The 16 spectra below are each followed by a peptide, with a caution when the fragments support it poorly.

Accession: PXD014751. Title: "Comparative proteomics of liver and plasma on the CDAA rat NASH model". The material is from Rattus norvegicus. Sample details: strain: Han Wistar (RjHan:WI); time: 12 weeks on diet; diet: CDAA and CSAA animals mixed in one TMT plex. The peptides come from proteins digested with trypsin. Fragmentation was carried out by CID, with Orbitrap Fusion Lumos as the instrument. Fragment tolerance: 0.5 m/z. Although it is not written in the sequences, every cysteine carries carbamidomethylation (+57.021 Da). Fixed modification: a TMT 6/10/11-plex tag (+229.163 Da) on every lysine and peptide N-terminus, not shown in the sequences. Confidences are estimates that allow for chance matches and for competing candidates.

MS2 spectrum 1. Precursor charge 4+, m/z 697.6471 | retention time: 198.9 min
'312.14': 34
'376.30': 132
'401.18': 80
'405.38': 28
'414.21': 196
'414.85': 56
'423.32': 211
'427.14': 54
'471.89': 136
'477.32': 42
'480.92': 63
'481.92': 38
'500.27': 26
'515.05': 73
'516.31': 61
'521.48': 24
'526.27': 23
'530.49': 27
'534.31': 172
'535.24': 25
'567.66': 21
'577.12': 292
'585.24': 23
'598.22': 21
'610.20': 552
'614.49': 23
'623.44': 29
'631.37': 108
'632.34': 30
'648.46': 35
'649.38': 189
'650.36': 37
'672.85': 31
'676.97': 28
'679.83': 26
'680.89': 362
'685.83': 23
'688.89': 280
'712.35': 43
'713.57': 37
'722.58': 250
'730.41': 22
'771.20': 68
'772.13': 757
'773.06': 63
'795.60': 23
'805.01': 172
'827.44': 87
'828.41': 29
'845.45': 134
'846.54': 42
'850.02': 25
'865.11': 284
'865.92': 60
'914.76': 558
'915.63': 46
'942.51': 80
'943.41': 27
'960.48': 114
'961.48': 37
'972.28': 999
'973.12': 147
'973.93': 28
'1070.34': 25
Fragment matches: 972.28 is b13++; 772.13 is b10++; 914.76 is b12++; 865.11 is b11++; 722.58 is b9++ or y11++; 423.32 is y6++; 649.38 is y4; 534.31 is y3; 845.45 is y6; 376.30 is y1; 960.48 is y7; 631.37 is y4-H2O; 827.44 is y6-H2O or y13-H2O++; 942.51 is y7-H2O; 516.31 is y3-H2O; 477.32 is y2; 846.54 is y6 M+1; 961.48 is y7 M+1; 650.36 is y4 M+1; 623.44 is y9++; 535.24 is y3 M+1; 730.41 is y5-H2O
Potential peptides:
1) SAIKEEDLVVWVDPVDGTK (0.99)
Precursor mass error: -2.9 ppm
Explained intensity: 56%
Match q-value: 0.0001
From protein: 3'(2'),5'-bisphosphate nucleotidase 1 (Bpnt1, Q9Z1N4)
Taxon: Rattus norvegicus
Stretches of unproven order: S1-V10, P14-V15

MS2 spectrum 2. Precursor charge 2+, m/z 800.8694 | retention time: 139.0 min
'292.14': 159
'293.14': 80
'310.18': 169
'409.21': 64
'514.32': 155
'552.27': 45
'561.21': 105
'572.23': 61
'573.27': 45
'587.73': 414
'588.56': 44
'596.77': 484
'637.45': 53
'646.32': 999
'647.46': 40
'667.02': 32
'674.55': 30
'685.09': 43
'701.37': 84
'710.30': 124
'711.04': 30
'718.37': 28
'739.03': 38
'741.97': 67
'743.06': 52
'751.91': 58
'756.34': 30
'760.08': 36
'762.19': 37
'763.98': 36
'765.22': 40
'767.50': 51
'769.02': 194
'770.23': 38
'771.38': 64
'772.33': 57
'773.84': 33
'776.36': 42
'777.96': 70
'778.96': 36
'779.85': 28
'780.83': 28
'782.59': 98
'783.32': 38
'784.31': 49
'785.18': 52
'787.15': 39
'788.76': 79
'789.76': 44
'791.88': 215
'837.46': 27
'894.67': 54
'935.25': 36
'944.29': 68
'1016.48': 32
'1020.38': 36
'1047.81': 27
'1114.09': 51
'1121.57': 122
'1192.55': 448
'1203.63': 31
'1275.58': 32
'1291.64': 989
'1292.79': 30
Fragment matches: 1291.64 is b10; 1192.55 is b9; 791.88 is precursor-H2O++; 310.18 is y2; 292.14 is y2-H2O; 1121.57 is b8; 409.21 is y3; 1020.38 is b7; 1292.79 is b10 M+1
Potential peptides:
1) LGM[+15.9949]ENDDTAVQY (0.80)

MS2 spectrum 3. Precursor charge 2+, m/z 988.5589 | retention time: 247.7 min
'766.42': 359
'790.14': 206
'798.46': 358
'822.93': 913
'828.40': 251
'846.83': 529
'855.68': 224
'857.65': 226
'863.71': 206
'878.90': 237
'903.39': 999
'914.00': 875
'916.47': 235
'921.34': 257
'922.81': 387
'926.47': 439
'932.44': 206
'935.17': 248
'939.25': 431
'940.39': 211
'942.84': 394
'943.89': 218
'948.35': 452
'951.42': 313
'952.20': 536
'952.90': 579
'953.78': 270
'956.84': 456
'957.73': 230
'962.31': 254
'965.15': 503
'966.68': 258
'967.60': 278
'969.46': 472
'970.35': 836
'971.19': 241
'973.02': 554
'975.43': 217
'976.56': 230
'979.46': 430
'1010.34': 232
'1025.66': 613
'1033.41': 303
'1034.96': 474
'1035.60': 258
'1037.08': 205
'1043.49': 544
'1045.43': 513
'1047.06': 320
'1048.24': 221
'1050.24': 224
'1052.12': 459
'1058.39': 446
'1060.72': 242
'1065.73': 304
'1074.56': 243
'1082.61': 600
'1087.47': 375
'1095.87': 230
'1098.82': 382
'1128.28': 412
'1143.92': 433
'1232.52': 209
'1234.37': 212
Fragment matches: 1025.66 is b9; 1082.61 is b10; 926.47 is b8; 979.46 is precursor-H2O++; 798.46 is b6; 951.42 is y9; 855.68 is b7
Potential peptides:
1) ITVVGVGAVGM[+15.9949]ACAISIL (0.35)

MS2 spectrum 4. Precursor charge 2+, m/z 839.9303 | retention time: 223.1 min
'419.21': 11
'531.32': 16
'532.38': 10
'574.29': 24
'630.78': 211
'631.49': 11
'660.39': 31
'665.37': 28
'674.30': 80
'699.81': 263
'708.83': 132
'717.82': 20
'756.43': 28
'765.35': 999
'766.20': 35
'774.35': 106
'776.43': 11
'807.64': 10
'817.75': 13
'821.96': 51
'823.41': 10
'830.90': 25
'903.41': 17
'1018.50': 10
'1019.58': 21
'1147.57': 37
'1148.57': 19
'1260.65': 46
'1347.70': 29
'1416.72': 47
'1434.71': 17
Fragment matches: 1416.72 is b11-H2O; 1260.65 is b9; 1147.57 is b8; 660.39 is b4; 1347.70 is b10; 830.90 is precursor-H2O++; 1019.58 is y9; 1434.71 is b11; 903.41 is b6; 531.32 is b3; 419.21 is y4; 1018.50 is b7; 532.38 is y5
Potential peptides:
1) TSIEDQDELSSLL (0.90)
Precursor mass error: -3.0 ppm
Explained intensity: 13%
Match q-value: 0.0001
From protein: Eukaryotic translation initiation factor 6 (Eif6, Q3KRD8)
Taxon: Rattus norvegicus
Stretches of unproven order: T1-I3, D5-Q6

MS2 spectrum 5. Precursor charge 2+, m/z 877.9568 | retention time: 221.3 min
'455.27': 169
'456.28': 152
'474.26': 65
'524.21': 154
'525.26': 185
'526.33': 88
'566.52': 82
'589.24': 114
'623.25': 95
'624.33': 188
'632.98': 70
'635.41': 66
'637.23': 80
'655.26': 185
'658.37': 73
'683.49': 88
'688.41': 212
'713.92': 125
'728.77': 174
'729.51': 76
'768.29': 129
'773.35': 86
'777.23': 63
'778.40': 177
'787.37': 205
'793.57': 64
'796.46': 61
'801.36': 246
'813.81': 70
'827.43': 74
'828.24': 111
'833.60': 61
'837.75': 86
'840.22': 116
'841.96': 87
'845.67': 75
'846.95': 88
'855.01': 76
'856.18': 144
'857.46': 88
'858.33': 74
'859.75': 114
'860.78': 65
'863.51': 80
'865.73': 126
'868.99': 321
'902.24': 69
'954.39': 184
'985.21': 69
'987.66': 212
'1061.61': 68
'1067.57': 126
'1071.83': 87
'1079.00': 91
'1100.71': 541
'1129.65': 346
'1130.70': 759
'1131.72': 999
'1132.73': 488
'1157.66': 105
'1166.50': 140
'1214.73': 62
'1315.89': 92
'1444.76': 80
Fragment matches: 1100.71 is b8; 1129.65 is a9; 868.99 is precursor-H2O++; 801.36 is b5; 987.66 is b7; 688.41 is b4; 655.26 is y6; 954.39 is y9; 524.21 is y4-NH3; 1166.50 is y11; 768.29 is y7; 1067.57 is y10; 589.24 is b3; 1157.66 is b9; 1444.76 is b12; 637.23 is y6-H2O; 1214.73 is b10
Potential peptides:
1) M[+15.9949]IVVLGEIGGTEEY (0.99)
Precursor mass error: -1.2 ppm
Explained intensity: 33%
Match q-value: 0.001
From protein: ATP-citrate synthase (Acly, P16638)
Taxon: Rattus norvegicus
Stretches of unproven order: M1-V3, G6-E7, T11-E12, E13-Y14

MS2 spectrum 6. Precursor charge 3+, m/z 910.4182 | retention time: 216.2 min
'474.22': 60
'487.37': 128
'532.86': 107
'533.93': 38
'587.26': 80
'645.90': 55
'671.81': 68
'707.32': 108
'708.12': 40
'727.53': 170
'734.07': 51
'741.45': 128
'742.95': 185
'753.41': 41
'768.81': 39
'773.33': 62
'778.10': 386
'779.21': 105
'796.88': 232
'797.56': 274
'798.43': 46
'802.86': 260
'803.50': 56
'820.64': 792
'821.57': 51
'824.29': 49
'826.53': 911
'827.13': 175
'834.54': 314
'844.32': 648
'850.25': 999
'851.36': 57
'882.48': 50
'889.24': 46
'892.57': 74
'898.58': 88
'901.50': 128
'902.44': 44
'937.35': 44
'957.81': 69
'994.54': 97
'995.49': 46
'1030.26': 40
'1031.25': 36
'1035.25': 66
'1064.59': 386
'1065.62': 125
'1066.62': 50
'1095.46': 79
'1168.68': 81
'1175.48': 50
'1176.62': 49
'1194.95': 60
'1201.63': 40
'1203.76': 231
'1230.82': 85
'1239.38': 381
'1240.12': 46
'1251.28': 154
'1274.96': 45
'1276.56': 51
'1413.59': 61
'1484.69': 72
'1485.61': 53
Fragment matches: 850.25 is b13++; 1064.59 is b7; 778.10 is b11++; 1239.38 is b20++; 797.56 is b12-H2O++; 1203.76 is b19++; 727.53 is b10++; 741.45 is b5; 901.50 is b6; 1065.62 is b7 M+1; 532.86 is b7++; 1276.56 is y12; 1175.48 is y11; 902.44 is b6 M+1
Potential peptides:
1) SPLTICYPEYTGSNTYEEAAAY (0.90)
Precursor mass error: -3.3 ppm
Explained intensity: 36%
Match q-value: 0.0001
From protein: Guanine nucleotide-binding protein G(i) subunit alpha-3 (Gnai3, P08753)
Taxon: Rattus norvegicus
Stretches of unproven order: S1-I5, P8-Y10, G12-S13, N14-A19, A21-Y22

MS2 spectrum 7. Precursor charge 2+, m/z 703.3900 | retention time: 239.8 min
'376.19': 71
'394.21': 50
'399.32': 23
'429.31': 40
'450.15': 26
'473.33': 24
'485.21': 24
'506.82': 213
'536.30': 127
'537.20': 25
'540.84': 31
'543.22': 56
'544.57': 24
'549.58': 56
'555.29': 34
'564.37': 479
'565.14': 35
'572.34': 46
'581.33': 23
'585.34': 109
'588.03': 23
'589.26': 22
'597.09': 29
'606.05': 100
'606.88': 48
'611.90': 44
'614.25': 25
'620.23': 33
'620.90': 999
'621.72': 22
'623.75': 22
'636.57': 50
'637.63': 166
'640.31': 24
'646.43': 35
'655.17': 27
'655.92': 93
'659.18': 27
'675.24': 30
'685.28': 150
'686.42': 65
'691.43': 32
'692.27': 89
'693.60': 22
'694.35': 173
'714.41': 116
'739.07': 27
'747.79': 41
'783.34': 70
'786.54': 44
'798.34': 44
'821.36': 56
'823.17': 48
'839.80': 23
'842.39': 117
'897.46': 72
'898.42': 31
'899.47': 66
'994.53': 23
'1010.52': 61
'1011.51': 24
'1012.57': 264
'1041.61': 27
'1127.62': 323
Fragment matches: 564.37 is y5; 1127.62 is b8; 1012.57 is b7; 694.35 is precursor-H2O++; 842.39 is b5; 714.41 is b4; 585.34 is b3; 692.27 is y6; 376.19 is y3-H2O; 899.47 is b6; 821.36 is y7; 394.21 is y3; 994.53 is b7-H2O
Potential peptides:
1) EIIEQGIDLF (0.99)
Precursor mass error: -3.5 ppm
Explained intensity: 36%
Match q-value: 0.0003
Stretches of unproven order: E1-I3, L9-F10

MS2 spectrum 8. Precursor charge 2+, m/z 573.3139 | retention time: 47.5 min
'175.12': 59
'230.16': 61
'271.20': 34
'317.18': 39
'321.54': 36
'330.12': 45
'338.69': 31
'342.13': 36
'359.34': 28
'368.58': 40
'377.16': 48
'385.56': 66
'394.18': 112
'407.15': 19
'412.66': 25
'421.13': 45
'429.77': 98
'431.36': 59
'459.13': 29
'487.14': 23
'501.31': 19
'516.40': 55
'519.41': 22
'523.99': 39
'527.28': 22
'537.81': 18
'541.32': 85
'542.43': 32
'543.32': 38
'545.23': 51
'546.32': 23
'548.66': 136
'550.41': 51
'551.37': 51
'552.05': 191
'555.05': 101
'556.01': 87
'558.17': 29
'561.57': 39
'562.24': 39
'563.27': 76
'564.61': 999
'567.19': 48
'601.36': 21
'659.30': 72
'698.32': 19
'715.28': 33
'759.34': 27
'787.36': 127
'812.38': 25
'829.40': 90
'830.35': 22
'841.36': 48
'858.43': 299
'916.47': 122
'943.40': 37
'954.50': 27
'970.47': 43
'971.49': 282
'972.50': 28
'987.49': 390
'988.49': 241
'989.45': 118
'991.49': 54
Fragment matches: 564.61 is precursor-H2O++; 858.43 is b6; 971.49 is b7; 787.36 is b5; 829.40 is y7; 659.30 is b4; 431.36 is b2; 175.12 is y1; 545.23 is b3; 841.36 is b6-NH3; 317.18 is b1; 271.20 is y2-NH3; 715.28 is y6; 972.50 is b7 M+1; 359.34 is y3; 954.50 is b7-NH3; 759.34 is a5; 812.38 is y7-NH3; 546.32 is b3 M+1; 527.28 is b3-H2O; 830.35 is y7 M+1; 601.36 is y5; 698.32 is y6-NH3
Potential peptides:
1) SNNNQALR (0.99)
Precursor mass error: -1.7 ppm
Explained intensity: 46%
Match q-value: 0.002
From protein: Ras GTPase-activating protein-binding protein 1 (G3bp1, D3ZYS7)
Taxon: Rattus norvegicus
Stretches of unproven order: none

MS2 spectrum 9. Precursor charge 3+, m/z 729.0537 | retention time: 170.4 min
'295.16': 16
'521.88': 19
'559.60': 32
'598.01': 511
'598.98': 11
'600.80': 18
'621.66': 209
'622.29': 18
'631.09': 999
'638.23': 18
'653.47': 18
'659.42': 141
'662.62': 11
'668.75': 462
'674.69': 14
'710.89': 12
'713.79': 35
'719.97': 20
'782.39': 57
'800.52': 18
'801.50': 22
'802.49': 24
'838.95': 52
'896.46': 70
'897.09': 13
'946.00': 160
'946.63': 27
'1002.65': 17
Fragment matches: 631.09 is b15+++; 598.01 is b14+++ or y10-H2O++; 668.75 is b16+++; 946.00 is b15++; 896.46 is b14++; 782.39 is b12++; 838.95 is b13++; 713.79 is b11++
Potential peptides:
1) ILEEGMAARPEHIDVIY (0.99)
Precursor mass error: -2.7 ppm
Explained intensity: 78%
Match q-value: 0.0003
From protein: Peroxisomal bifunctional enzyme (Ehhadh, P07896)
Taxon: Rattus norvegicus
Stretches of unproven order: I1-E11

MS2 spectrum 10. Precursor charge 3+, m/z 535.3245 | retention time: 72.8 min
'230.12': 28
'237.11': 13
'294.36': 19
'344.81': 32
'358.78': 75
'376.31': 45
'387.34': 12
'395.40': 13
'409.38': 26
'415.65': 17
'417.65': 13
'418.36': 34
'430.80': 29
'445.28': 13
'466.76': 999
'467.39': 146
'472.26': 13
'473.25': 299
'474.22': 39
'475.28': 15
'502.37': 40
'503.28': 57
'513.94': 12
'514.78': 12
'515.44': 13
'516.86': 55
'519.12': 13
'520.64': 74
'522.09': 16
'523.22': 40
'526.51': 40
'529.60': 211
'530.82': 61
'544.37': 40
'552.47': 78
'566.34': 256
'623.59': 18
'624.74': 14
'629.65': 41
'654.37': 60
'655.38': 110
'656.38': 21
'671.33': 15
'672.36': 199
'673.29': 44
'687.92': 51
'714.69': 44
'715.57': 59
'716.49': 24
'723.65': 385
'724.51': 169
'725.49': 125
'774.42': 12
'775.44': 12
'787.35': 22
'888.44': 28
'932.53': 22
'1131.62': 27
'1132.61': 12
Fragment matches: 466.76 is b4++; 473.25 is y2; 566.34 is b6++; 529.60 is precursor-H2O+++; 672.36 is y4; 655.38 is y4-NH3; 358.78 is b2++; 376.31 is y1; 673.29 is y4 M+1; 544.37 is y3; 474.22 is y2 M+1; 888.44 is y6; 1131.62 is b6; 409.38 is b3++; 932.53 is b4; 787.35 is y5; 656.38 is y4-NH3 M+1; 1132.61 is b6 M+1
Potential peptides:
1) KETN[+0.9840]QAPK (0.99)
Precursor mass error: -2.0 ppm
Explained intensity: 56%
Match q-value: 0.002
From protein: Leucine-rich repeat-containing protein 59 (Lrrc59, Q5RJR8)
Taxon: Rattus norvegicus
Stretches of unproven order: K1-E2

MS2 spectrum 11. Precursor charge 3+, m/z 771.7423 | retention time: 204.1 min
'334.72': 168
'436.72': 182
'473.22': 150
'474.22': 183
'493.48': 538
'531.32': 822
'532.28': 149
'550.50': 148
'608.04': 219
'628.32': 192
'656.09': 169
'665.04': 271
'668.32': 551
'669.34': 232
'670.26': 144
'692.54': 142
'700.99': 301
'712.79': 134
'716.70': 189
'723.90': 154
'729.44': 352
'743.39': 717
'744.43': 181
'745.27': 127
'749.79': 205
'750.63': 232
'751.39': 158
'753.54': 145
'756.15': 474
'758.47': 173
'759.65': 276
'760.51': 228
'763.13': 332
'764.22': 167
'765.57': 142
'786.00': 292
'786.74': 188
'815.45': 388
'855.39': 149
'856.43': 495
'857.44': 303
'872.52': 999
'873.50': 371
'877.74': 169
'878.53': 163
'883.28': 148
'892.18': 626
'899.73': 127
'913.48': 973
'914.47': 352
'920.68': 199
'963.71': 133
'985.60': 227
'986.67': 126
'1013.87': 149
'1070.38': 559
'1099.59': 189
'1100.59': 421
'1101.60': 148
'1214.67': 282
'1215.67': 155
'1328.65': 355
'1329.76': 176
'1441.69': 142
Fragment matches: 872.52 is y8; 913.48 is b7; 531.32 is y5; 743.39 is b5; 892.18 is b14++; 1070.38 is b18++; 668.32 is y6; 493.48 is y9++; 856.43 is b6; 1100.59 is y10; 815.45 is y7; 873.50 is y8 M+1; 1328.65 is b10; 914.47 is b7 M+1; 729.44 is y13++; 857.44 is b6 M+1; 700.99 is y12++; 786.00 is y14++; 1214.67 is y11; 665.04 is b10++; 669.34 is y6 M+1; 985.60 is y9; 608.04 is y11++; 749.79 is b12++; 920.68 is b15++; 628.32 is b4; 1099.59 is b8; 474.22 is y4; 436.72 is y8++; 744.43 is b5 M+1; 1329.76 is b10 M+1; 334.72 is y6++; 1215.67 is y11 M+1; 1013.87 is b17++; 855.39 is y8-NH3; 532.28 is y5 M+1; 1101.60 is y10 M+1; 1441.69 is b11; 986.67 is y9 M+1
Potential peptides:
1) VLADDLGWNDLGFHGSVIR (0.99)
Precursor mass error: -2.8 ppm
Explained intensity: 74%
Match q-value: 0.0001
From protein: Arylsulfatase B (Arsb, P50430)
Taxon: Rattus norvegicus
Stretches of unproven order: V1-D4, S16-V17

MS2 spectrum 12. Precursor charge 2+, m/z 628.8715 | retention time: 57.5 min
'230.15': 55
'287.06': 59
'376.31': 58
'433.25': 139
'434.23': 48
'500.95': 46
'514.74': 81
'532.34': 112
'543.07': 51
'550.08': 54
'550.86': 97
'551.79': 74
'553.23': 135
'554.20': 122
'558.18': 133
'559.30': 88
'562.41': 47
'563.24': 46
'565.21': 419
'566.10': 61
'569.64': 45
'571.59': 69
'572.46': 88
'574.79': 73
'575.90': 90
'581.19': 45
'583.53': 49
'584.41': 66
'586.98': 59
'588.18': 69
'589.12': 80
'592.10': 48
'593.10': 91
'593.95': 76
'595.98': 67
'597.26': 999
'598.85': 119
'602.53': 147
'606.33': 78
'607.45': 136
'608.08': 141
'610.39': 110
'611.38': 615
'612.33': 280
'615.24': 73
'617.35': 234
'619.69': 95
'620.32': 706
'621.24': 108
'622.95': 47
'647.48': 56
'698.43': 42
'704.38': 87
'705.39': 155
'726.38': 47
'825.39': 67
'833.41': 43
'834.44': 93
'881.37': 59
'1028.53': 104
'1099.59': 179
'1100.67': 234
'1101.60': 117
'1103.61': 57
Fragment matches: 433.25 is y2; 553.23 is b3; 532.34 is y3; 619.69 is precursor-H2O++; 704.38 is y5; 606.33 is b4-H2O; 615.24 is y4-H2O; 287.06 is b1; 881.37 is b7; 376.31 is y1; 434.23 is y2 M+1; 833.41 is y6
Potential peptides:
1) GHEATVGK (0.75)

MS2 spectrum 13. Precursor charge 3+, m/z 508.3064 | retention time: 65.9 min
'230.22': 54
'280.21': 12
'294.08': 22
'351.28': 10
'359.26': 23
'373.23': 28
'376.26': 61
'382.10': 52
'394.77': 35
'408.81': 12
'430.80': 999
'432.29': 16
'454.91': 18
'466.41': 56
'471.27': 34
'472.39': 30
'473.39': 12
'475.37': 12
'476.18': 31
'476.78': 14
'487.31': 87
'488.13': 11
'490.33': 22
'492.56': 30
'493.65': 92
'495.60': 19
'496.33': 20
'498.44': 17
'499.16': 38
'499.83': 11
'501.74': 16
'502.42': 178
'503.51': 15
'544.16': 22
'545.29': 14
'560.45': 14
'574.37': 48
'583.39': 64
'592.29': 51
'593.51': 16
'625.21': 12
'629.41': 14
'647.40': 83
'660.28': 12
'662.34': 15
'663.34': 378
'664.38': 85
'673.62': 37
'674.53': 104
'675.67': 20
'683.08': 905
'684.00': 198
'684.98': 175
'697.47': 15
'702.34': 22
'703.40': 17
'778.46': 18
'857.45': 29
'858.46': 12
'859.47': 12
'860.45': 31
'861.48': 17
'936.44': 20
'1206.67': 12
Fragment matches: 430.80 is b4++; 663.34 is y4; 502.42 is precursor-H2O+++; 487.31 is y2-H2O; 664.38 is y4 M+1; 376.26 is y1; 466.41 is b5++; 592.29 is y3; 860.45 is b4; 373.23 is b3++; 359.26 is y1-NH3; 294.08 is b1++; 861.48 is b4 M+1; 488.13 is y2-H2O M+1
Potential peptides:
1) KGTN[+0.9840]ASEK (0.95)
Precursor mass error: +0.2 ppm
Explained intensity: 44%
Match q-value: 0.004
Stretches of unproven order: G2-T3, S6-E7

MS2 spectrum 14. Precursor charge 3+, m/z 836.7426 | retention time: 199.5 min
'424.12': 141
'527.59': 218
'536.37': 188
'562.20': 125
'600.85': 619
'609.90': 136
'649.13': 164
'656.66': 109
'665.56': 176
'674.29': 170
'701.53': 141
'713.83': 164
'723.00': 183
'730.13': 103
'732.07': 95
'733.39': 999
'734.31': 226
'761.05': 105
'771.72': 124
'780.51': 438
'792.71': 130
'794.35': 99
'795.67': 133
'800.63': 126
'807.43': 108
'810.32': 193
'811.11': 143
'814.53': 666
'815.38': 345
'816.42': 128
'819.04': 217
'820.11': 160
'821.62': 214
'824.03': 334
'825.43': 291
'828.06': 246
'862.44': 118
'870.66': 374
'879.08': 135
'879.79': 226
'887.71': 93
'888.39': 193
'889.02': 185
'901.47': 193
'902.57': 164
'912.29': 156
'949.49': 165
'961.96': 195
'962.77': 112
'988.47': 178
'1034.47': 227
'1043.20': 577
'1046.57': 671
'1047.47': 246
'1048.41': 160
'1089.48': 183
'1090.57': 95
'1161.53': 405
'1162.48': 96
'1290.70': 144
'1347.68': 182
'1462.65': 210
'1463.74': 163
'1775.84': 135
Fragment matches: 733.39 is y6; 1046.57 is y9; 814.53 is b5; 1043.20 is b17++; 780.51 is b12++; 1161.53 is y10; 815.38 is b5 M+1; 824.03 is b13++; 1047.47 is y9 M+1; 734.31 is y6 M+1; 1462.65 is b11; 901.47 is b6; 888.39 is b14++; 1089.48 is b8; 723.00 is b11-H2O++; 1347.68 is b10; 988.47 is b7; 665.56 is b10-H2O++; 674.29 is b10++; 949.49 is y8; 1463.74 is b11 M+1; 1290.70 is y11; 424.12 is y3; 701.53 is b4; 1775.84 is b14; 862.44 is y7; 1162.48 is y10 M+1; 732.07 is b11++; 1090.57 is b8 M+1
Potential peptides:
1) LQETLSSTEEDPSEPLVQNY (0.99)
Precursor mass error: -2.3 ppm
Explained intensity: 56%
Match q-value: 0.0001
Stretches of unproven order: L1-T4, P15-V17, Q18-Y20

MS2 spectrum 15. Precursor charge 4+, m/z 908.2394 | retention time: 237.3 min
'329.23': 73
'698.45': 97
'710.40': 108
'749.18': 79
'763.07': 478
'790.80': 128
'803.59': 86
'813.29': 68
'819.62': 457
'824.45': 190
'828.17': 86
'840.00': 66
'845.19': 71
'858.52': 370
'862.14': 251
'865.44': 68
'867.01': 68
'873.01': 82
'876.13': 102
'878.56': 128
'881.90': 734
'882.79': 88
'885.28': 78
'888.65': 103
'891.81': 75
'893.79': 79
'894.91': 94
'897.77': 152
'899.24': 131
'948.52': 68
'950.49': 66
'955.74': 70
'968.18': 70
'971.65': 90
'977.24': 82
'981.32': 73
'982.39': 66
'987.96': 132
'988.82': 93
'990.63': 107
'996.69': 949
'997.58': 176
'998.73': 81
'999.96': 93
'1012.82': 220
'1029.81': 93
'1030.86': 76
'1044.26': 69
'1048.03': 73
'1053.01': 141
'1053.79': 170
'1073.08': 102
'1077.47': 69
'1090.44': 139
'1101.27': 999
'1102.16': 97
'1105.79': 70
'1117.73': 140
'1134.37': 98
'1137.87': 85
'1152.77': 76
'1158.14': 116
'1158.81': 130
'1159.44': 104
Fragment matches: 1101.27 is y28+++; 996.69 is y17++; 763.07 is b11++; 819.62 is b12++; 1012.82 is b16++; 1053.01 is y18++; 1117.73 is y19++; 710.40 is y12++; 990.63 is b7-NH3; 698.45 is b10++; 803.59 is b6-H2O or y13++; 977.24 is b15++; 329.23 is b1; 1105.79 is b17++; 968.18 is b15-H2O++
Potential peptides:
1) VPARPAWFIQELPSMAWPLYEYIRPAAAR selected as M+1 (0.90)
Explained intensity: 41%
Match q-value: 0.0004
From protein: 3-oxo-5-alpha-steroid 4-dehydrogenase 1 (Srd5a1, P24008)
Taxon: Rattus norvegicus
Stretches of unproven order: P2-Q10, P13-M15, P18-R29

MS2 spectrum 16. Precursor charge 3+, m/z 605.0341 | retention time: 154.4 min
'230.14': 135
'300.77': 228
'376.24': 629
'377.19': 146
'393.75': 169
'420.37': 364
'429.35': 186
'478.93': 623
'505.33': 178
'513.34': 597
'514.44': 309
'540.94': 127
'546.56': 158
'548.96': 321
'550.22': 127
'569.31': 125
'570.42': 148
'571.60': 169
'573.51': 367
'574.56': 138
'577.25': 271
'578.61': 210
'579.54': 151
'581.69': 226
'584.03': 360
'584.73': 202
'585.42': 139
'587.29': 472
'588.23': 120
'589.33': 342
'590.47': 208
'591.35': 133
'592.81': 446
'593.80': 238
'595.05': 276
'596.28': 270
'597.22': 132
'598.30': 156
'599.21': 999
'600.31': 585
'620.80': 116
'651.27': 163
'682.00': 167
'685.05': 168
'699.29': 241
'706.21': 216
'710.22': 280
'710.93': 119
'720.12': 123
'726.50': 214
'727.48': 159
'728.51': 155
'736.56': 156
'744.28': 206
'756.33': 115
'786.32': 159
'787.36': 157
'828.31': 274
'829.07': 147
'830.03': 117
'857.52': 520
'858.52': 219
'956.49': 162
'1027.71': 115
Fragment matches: 599.21 is precursor-H2O+++; 376.24 is y1; 478.93 is y7++ or b7++; 513.34 is y2; 600.31 is y3; 857.52 is y6 or b6; 420.37 is b6-H2O++ or y6-H2O++; 548.96 is b9-H2O++; 699.29 is y4; 300.77 is y3++; 505.33 is b8-H2O++; 393.75 is y5++; 956.49 is y7 or b7; 786.32 is y5; 377.19 is y1 M+1
Potential peptides:
1) INSLSIVASVSHK (0.99)
Precursor mass error: -3.9 ppm
Explained intensity: 38%
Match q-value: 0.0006
From protein: Prenylcysteine oxidase 1 (Pcyox1, Q99ML5)
Taxon: Rattus norvegicus
Stretches of unproven order: I1-A8